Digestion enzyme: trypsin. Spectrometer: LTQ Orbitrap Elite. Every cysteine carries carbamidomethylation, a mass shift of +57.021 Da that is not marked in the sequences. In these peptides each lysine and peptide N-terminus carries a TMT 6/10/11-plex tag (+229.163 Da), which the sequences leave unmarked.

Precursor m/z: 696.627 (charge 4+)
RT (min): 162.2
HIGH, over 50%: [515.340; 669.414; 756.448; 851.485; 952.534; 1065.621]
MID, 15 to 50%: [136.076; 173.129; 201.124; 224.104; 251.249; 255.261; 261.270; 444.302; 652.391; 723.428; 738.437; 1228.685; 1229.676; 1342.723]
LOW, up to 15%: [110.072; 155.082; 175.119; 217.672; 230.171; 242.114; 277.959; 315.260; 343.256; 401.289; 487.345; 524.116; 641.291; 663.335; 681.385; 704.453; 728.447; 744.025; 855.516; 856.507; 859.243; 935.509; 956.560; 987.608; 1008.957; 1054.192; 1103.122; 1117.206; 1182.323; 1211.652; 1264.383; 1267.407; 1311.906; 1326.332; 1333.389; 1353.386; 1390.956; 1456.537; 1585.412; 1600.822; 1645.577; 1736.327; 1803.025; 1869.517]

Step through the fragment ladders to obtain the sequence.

Precursor (4+) at m/z 696.627: neutral mass 2782.479 Da.

The y ions, taken from the C-terminus, build up from water plus a proton (19.018):
y1 175.119: +156.101 = R
y3 401.289: +226.170 = tentatively L/I + L/I
y5 652.391: +251.102 = possibly H + N (order not shown)
y6 723.428: +71.037 = A
y7 851.485: +128.057 = Q
y8 952.534: +101.049 = T
y9 1065.621: +113.087 = L/I
y10 1228.685: +163.064 = Y
y11 1342.723: +114.038 = N
Gap between the last y ion and the whole peptide (MH+): 1440.76 = unidentified residues

b ions, from the N-terminus, starting at a proton (1.007):
b1 343.256: +342.249 = L/I with the terminal +229.16
b2 444.302: +101.046 = T
b3 515.340: +71.038 = A
b5 669.414: +154.074 = possibly G + P (order not shown)
b6 756.448: +87.034 = S
b7 855.516: +99.068 = V
b8 956.560: +101.044 = T

Across the two ladders, b 956.560 to the complement of y 1342.723: 485.21 = unidentified residues

Sequence with mass gaps: LTA[gap 154.074]SVT[gap 485.21]NYLTQA[gap 251.102][gap 226.170]R. Leu and Ile weigh the same, so both are written L.

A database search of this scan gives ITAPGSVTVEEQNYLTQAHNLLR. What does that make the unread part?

The gap of 154.074 is PG, calculated 154.074.
The gap of 485.21 is VEEQ, calculated 485.212.
The gap of 251.102 is HN, calculated 251.102.
The gap of 226.170 is LL, calculated 226.168.
Total: 2782.482 Da calculated, 2782.479 Da from the precursor.

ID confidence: 99%
Ions assigned: y1+ = 175.119, y3+ = 401.289, y5+ = 652.391, y6+ = 723.428, y7+ = 851.485, y8+ = 952.534, y9+ = 1065.621, y10+ = 1228.685, y11+ = 1342.723, b1+ = 343.256, b2+ = 444.302, b3+ = 515.340, b5+ = 669.414, b6+ = 756.448, b7+ = 855.516, b8+ = 956.560, y8-NH3+ = 935.509, y10-NH3+ = 1211.652, b6-H2O+ = 738.437, a1+ = 315.260, a3+ = 487.345, int PG = 155.082, int VT-CO = 173.129, int VT = 201.124, int PGS-H2O = 224.104, int PGS = 242.114, imm(H) = 110.072, imm(Y) = 136.076, cleaved tag = 230.171